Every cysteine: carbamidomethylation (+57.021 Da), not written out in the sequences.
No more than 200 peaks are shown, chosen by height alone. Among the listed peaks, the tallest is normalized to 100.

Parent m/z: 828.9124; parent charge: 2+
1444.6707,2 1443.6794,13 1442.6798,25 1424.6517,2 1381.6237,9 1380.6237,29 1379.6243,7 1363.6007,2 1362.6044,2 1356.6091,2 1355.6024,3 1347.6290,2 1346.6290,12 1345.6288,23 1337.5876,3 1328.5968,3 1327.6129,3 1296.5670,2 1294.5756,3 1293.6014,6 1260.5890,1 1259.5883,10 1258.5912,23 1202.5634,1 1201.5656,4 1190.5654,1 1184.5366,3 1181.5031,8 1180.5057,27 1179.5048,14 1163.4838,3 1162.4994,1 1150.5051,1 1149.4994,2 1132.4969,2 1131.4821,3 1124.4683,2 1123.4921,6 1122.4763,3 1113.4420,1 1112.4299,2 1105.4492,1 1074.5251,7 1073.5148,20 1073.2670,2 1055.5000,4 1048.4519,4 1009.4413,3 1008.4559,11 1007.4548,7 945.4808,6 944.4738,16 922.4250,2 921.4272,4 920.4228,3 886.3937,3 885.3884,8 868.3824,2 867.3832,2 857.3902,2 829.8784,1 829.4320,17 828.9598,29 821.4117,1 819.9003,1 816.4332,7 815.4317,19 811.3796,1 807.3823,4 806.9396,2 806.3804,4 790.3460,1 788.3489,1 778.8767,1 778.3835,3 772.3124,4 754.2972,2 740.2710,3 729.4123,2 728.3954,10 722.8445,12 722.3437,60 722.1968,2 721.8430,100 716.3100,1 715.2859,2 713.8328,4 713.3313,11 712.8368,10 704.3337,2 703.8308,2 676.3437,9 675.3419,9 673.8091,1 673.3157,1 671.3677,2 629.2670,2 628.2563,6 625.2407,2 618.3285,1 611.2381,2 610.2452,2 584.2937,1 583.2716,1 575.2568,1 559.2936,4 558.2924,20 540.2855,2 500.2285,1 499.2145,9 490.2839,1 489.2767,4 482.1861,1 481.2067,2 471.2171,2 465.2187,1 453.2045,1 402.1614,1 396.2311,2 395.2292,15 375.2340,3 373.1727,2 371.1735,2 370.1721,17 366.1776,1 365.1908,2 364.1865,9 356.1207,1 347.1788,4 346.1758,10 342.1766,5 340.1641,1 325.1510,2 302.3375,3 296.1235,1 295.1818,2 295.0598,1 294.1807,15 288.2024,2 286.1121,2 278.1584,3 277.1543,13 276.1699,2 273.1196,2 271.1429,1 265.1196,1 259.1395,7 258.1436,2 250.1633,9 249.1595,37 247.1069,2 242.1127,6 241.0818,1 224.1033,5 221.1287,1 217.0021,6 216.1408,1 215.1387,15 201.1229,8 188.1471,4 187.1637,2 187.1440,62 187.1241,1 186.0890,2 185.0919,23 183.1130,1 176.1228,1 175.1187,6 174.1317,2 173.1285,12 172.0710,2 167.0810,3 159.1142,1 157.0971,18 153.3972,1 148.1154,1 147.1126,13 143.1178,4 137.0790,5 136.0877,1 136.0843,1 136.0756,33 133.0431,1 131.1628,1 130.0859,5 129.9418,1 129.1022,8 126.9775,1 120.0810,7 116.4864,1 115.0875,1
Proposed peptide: TLPSGQEESGIYTFK
P(correct): 99%
Formula: C74H113N17O26 | Monoisotopic mass: 1655.8043 Da | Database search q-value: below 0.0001 | Protein match: Phosphatidylinositol transfer protein alpha isoform/ lipid-binding srpbcc domain protein (QR46_0768, A0A132NYS2) | Location: 52-66 | Protein's organism: Giardia duodenalis
Peak assignments: [(147.1126, "y1 +K"), (294.1807, "y2 +F"), (395.2292, "y3 +T"), (558.2924, "y4 +Y"), (671.3677, "y5 +I"), (728.3954, "y6 +G"), (815.4317, "y7 +S"), (944.4738, "y8 +E"), (1073.5148, "y9 +E"), (1201.5656, "y10 +Q"), (1258.5912, "y11 +G"), (1345.6288, "y12 +S"), (673.3157, "y12++"), (1442.6798, "y13 +P"), (721.8430, "y13++"), (778.3835, "y14++ +L"), (215.1387, "b2 +TL"), (129.1022, "y1-H2O"), (130.0859, "y1-NH3"), (276.1699, "y2-H2O"), (277.1543, "y2-NH3"), (540.2855, "y4-H2O"), (1055.5000, "y9-H2O"), (1184.5366, "y10-NH3"), (1327.6129, "y12-H2O"), (1328.5968, "y12-NH3"), (712.8368, "y13-H2O++"), (713.3313, "y13-NH3++"), (187.1440, "a2"), (819.9003, "parent-H2O++"), (157.0971, "PS-CO internal"), (167.0810, "PS-H2O internal"), (185.0919, "PS internal"), (186.0890, "GQ internal"), (224.1033, "PSG-H2O internal"), (242.1127, "PSG internal"), (247.1069, "YT-H2O internal"), (258.1436, "SGI internal"), (265.1196, "YT internal"), (273.1196, "SGQ internal"), (370.1721, "PSGQ internal"), (402.1614, "SGQE internal"), (499.2145, "PSGQE internal"), (628.2563, "PSGQEE internal"), (120.0810, "immonium F"), (136.0756, "immonium Y"), (137.0790, "immonium Y M+1"), (148.1154, "y1 M+1"), (188.1471, "a2 M+1"), (216.1408, "b2 M+1"), (278.1584, "y2-NH3 M+1"), (295.1818, "y2 M+1"), (371.1735, "PSGQ internal M+1"), (396.2311, "y3 M+1"), (559.2936, "y4 M+1"), (713.8328, "y13-NH3++ M+1"), (722.3437, "y13++ M+1"), (722.8445, "y13++ M+2"), (816.4332, "y7 M+1"), (945.4808, "y8 M+1"), (1074.5251, "y9 M+1"), (1202.5634, "y10 M+1"), (1259.5883, "y11 M+1"), (1260.5890, "y11 M+2"), (1346.6290, "y12 M+1"), (1347.6290, "y12 M+2"), (1443.6794, "y13 M+1"), (1444.6707, "y13 M+2")]

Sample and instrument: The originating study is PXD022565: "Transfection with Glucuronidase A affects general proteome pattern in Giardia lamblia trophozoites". Sample origin: Giardia duodenalis assemblage B. Protein cleavage by trypsin. Acquisition details: instrument Q Exactive HF, fragmentation HCD.